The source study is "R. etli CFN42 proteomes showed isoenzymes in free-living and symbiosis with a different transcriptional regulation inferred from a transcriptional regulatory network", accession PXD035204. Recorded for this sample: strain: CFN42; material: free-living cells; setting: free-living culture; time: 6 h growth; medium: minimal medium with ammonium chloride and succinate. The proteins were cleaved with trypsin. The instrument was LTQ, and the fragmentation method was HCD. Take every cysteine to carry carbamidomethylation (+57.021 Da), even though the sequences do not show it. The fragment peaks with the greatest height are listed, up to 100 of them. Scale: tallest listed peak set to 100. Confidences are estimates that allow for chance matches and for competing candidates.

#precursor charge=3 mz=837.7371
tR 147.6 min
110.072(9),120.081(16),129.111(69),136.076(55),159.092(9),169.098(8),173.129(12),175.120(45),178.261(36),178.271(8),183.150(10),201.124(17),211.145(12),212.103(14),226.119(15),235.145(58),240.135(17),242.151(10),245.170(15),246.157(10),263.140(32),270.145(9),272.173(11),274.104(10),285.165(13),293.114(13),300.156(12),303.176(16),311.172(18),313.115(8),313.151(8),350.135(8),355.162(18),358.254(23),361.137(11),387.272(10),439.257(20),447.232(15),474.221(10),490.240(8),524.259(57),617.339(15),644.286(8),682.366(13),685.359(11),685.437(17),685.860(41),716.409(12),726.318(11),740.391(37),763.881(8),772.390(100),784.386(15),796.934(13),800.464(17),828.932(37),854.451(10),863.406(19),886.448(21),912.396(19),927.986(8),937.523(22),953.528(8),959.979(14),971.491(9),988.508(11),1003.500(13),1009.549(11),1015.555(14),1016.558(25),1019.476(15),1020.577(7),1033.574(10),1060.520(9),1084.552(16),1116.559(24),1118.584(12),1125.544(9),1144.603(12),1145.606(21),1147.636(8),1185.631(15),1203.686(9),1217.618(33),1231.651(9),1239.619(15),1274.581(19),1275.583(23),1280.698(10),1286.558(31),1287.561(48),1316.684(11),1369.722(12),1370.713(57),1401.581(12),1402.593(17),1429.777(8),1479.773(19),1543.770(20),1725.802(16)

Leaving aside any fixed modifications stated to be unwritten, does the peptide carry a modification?
Yes, record oxidation on M13.

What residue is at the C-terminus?
Arginine (R).

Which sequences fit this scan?
VYENSFDLPNTFM(+15.99)HDGAAVLVR (99%)

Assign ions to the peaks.
y1 = 175.120 | y3 = 387.272 | y7 = 685.437 | y8 = 800.464 | y9 = 937.523 | y10 = 1084.552 | y14 = 1543.770 | y14(2+) = 772.390 | y15(2+) = 828.932 | y16(2+) = 886.448 | y17(2+) = 959.979 | y18(2+) = 1003.500 | y19(2+) = 1060.520 | b2 = 263.140 | y14-64 = 1479.773 | y14-64(2+) = 740.391 | y14-17(2+) = 763.881 | y15-64(2+) = 796.934 | y16-64(2+) = 854.451 | y17-64(2+) = 927.986 | y18-64(2+) = 971.491 | a2 = 235.145 | AAV internal = 242.151 | PNT internal = 313.151 | SFD internal = 350.135 | Imm-H = 110.072 | Imm-F = 120.081 | Imm-Y = 136.076
Further peaks fit a co-eluting peptide: LSSADPAAAPLIDPNYWSDPHDR [z=3] - b2 = 201.124 | b5 = 474.221 | y4 = 524.259 | y6 = 726.318 | b9 = 784.386 | y7 = 912.396 | y10 = 1286.558 | y11 = 1401.581